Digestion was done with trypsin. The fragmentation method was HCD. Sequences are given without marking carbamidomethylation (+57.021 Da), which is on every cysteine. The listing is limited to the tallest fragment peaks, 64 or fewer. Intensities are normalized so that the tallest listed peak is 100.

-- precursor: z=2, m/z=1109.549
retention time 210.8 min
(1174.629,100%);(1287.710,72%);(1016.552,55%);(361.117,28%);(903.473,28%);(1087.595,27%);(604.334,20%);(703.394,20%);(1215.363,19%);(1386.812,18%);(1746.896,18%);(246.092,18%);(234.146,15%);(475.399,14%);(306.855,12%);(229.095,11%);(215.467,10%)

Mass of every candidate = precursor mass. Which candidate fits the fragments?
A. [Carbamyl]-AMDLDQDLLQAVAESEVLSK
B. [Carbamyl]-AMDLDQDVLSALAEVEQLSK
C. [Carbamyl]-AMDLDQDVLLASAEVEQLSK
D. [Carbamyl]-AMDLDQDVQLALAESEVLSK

B, peptide [Carbamyl]-AMDLDQDVLSALAEVEQLSK.

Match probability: 99%
Identified fragments:
y2 234.146
y5 604.334
y6 703.394
y8 903.473
y9 1016.552
y10 1087.595
y11 1174.629
y12 1287.710
b2 246.092
b3 361.117